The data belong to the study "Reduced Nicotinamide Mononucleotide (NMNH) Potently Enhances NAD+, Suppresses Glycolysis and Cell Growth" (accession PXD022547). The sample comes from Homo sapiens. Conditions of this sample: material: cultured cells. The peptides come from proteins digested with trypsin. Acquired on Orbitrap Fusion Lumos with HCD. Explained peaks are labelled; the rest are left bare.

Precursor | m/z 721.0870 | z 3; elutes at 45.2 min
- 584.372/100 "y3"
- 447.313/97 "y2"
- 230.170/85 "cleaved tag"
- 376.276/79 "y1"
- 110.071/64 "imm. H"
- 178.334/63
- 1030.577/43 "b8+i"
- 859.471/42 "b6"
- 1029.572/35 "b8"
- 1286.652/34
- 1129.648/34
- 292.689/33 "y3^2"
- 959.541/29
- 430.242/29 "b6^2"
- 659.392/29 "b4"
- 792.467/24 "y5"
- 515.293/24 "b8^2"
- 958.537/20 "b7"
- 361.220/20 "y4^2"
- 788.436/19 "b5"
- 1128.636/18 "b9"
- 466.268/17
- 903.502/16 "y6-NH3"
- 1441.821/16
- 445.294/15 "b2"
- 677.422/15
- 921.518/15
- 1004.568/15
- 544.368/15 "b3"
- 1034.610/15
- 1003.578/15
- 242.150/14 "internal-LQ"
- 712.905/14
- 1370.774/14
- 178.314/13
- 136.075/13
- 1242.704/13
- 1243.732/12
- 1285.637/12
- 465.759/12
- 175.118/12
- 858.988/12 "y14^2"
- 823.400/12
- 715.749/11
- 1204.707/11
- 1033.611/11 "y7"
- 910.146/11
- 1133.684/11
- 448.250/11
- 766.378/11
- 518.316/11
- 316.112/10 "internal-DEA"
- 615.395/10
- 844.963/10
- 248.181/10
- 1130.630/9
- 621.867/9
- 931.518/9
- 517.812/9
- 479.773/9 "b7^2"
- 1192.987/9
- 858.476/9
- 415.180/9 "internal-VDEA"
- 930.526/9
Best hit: SK[TMT6plex]VDEAVAVLQAHHAK[TMT6plex] (prob. 0.99)
Molecular formula: C90[13C]8H163N25[15N]2O27 | Calculated mass: 2160.2421 Da | Precursor error: -1.3 ppm | Intensity explained: 61% | Cleavages seen: 13 of 15 | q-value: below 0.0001 | Source protein: Polyadenylate-binding protein 4 (PABPC4, Q13310) | Position in protein: 614-629 | Measured neutral mass: 2160.239 Da | Order not shown by the fragments: S1-K2, L10-Q11